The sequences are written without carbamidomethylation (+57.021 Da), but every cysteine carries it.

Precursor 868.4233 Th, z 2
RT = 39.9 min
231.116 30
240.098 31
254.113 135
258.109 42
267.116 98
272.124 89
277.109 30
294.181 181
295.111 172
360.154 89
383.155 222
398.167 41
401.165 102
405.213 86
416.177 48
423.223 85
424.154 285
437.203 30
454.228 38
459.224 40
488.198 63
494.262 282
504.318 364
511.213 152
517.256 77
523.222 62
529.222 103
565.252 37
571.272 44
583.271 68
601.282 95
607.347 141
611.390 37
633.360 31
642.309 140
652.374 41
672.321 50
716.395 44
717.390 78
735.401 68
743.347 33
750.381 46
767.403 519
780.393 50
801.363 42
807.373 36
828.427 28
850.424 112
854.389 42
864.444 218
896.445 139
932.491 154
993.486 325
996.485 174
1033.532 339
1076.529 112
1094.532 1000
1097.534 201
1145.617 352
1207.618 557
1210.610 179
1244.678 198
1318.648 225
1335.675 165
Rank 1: (ac)-AGTEQLTEEQIAEFK
How sure: 99%
Alternative assignments: nothing close
Explained intensity: 52% | Bonds covered: 11 of 14 | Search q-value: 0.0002 | Protein match: EF-hand domain-containing protein (PPAR00522_LOCUS3499, A0A6U0U086) | Position in protein: 2-16 | Observed mass: 1734.832 Da | Order not shown by the fragments: A1-T3, F14-K15
Assigned peaks:
* 240.098 = internal EQ-H2O
* 254.113 = b3-H2O
* 258.109 = internal EQ
* 272.124 = b3
* 294.181 = y2
* 383.155 = b4-H2O
* 401.165 = b4
* 405.213 = y3-H2O
* 416.177 = internal GTEQ
* 423.223 = y3
* 488.198 = internal TEEQ
* 494.262 = y4
* 511.213 = b5-H2O
* 529.222 = b5
* 607.347 = y5
* 642.309 = b6
* 717.390 = y6-H2O
* 735.401 = y6
* 743.347 = b7
* 854.389 = b8-H2O
* 864.444 = y7
* 993.486 = y8
* 1076.529 = y9-H2O
* 1094.532 = y9
* 1207.618 = y10
* 1318.648 = y11-NH3
* 1335.675 = y11

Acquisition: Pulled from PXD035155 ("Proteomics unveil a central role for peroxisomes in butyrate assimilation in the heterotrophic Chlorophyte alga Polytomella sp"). Species: Polytomella sp. SAG 198.80. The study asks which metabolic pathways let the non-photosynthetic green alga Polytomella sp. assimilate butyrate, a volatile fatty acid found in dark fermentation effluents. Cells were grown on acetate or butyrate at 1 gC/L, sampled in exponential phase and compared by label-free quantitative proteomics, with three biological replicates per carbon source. Recorded for this sample: strain: SAG 198.80; material: cells; medium: HBP medium with butyrate (1 gC/L); time: exponential growth phase. Digestion protease: trypsin. What were the spectra measured on? Q Exactive HF.